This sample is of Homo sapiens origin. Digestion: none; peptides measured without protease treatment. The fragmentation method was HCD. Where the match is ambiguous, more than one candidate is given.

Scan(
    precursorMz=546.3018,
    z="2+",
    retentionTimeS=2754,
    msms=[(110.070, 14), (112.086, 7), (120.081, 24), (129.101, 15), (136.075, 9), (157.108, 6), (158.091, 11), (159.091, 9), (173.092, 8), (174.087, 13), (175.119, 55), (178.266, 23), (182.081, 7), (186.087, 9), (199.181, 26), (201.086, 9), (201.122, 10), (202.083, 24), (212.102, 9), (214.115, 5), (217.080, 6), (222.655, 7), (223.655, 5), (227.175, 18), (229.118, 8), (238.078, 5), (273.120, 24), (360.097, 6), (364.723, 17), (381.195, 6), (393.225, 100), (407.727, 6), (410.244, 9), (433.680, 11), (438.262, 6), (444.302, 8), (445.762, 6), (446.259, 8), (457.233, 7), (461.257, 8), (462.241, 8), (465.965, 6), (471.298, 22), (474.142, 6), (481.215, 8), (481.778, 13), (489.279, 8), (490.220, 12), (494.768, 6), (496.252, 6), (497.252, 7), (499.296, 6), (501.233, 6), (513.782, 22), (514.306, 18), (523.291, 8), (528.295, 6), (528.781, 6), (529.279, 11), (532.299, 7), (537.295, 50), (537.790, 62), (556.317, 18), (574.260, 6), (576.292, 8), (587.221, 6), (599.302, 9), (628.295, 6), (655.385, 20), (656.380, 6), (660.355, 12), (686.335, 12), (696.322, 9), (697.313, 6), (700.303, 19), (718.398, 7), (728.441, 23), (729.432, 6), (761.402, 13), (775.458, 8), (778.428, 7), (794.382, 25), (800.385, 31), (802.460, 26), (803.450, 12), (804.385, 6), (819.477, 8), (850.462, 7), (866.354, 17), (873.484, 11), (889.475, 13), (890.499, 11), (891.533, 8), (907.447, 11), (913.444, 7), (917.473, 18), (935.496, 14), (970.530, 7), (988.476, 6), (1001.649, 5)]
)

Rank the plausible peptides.
1. NSAFVERLR (confident, 98%)

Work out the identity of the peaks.
immonium R-NH3	112.09
immonium F	120.08
y(1)-H2O+	157.11
y(1)-NH3+	158.09
a(2)+	174.09
y(1)+	175.12
b(2)+	202.08
b(3)+	273.12
y(6)++	410.24
y(3)+	444.30
y(7)++	445.76
y(8)++	489.28
precursor-H2O++	537.30
precursor-NH3++	537.79
y(4)-NH3+	556.32
y(5)-NH3+	655.39
y(6)-NH3+	802.46
b(7)+	804.39
y(6)+	819.48
y(7)-NH3+	873.48
b(8)+	917.47

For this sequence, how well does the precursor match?
The mass error is +0.6 ppm, as the calculated m/z is 546.3014.

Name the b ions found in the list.
b2, b3, b7 and b8.